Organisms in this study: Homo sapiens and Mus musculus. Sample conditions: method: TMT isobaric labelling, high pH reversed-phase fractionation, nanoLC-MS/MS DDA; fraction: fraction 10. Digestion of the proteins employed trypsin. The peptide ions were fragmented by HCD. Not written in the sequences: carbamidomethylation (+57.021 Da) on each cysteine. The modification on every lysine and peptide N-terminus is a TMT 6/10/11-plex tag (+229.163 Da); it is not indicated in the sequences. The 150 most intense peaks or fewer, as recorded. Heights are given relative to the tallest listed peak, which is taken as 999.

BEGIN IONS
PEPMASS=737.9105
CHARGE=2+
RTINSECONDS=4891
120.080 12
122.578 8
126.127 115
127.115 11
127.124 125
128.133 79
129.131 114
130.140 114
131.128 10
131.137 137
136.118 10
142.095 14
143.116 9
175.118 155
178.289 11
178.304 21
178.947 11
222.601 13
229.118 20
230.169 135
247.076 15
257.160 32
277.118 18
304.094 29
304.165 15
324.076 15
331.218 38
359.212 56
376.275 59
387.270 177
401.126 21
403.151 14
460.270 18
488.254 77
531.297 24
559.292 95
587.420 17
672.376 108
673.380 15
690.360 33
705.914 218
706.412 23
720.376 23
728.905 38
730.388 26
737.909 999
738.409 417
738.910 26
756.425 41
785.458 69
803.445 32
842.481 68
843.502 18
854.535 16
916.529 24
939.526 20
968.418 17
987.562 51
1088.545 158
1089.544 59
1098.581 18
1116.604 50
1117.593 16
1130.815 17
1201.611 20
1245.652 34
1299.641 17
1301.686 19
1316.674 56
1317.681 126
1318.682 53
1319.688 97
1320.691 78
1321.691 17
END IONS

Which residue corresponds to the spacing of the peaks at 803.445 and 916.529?
The observed gap, 113.084, agrees with the residue mass of leucine or isoleucine (L/I), 113.084.

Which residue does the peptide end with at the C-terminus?
The residue is arginine (R).

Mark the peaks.
175.12 [y1] | 387.27 [y3] | 690.36 [y6] | 803.45 [y7] | 916.53 [y8] | 987.56 [y9] | 1116.60 [y10] | 359.21 [b1] | 488.25 [b2] | 559.29 [b3] | 672.38 [b4] | 785.46 [b5] | 842.48 [b6] | 1088.55 [b8] | 257.16 [y2-NH3] | 331.22 [a1] | 531.30 [a3] | 728.91 [p-H2O++] | 737.91 [p++] | 229.12 [DL internal] | 247.08 [MD internal] | 304.09 [GMD internal] | 230.17 [cleaved tag] | 126.13 [reporter ion] | 127.12 [reporter ion] | 128.13 [reporter ion] | 129.13 [reporter ion] | 130.14 [reporter ion] | 131.14 [reporter ion] | 673.38 [b4 iso1] | 738.41 [p++ iso1] | 738.91 [p++ iso2] | 1089.54 [b8 iso1]

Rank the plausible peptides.
EEALLGMDLVR (firm)

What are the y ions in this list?
y1, y3, y6, y7, y8, y9 and y10.

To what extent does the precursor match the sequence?
The m/z calculates to 737.9105, so the error is 0.0 ppm.